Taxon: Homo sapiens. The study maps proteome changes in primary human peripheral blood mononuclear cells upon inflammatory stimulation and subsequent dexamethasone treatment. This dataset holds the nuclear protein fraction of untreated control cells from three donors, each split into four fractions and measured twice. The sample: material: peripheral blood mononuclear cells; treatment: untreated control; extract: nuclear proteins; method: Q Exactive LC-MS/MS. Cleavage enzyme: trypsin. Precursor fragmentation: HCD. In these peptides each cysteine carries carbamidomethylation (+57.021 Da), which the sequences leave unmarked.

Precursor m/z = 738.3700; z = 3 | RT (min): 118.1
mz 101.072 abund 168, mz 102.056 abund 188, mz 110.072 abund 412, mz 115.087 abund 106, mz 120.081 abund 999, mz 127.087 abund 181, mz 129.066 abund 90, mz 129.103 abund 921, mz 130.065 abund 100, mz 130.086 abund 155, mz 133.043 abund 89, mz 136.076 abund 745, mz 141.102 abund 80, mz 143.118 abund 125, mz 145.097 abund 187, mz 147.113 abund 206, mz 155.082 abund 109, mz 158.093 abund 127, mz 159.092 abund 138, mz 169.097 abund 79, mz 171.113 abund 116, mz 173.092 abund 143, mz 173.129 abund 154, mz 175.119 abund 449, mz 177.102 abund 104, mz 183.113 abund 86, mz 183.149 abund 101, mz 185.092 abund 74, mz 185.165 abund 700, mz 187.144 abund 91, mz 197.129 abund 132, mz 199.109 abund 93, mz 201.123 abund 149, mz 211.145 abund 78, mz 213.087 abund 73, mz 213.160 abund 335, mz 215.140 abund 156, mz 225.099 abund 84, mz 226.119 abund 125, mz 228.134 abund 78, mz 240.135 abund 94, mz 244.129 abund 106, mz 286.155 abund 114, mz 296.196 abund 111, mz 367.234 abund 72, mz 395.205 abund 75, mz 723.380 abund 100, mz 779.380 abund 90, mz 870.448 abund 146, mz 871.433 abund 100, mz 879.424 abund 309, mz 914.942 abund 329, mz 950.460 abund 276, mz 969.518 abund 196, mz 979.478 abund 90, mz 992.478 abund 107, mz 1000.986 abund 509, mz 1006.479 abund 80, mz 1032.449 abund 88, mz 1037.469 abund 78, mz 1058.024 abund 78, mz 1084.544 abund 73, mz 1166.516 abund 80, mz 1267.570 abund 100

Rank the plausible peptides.
  VLTAAGNSCRVDVFTNLGYR (very likely)

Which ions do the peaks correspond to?
101.072 is internal-AG-CO | 120.081 is imm F | 129.066 is internal-AG | 133.043 is imm C(cam) | 136.076 is imm Y | 143.118 is internal-LG-CO | 145.097 is internal-TA-CO | 155.082 is internal-TA-H2O | 158.093 is y1-NH3 | 171.113 is internal-LG | 173.092 is internal-TA | 175.119 is y1 | 185.165 is a2 | 187.144 is internal-LT-CO | 197.129 is internal-LT-H2O | 213.160 is b2 | 215.140 is internal-LT | 226.119 is internal-TAA-H2O | 228.134 is internal-NL | 244.129 is internal-TAA | 296.196 is b3-H2O | 367.234 is b4-H2O | 395.205 is y3 | 723.380 is y6 | 870.448 is y7 | 879.424 is y15²⁺ | 914.942 is y16²⁺ | 950.460 is y17²⁺ | 969.518 is y8 | 992.478 is y18-NH3²⁺ | 1000.986 is y18²⁺ | 1084.544 is y9

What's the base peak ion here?
The ion imm F gives the peak at m/z 120.081; it corresponds to the immonium ion of phenylalanine.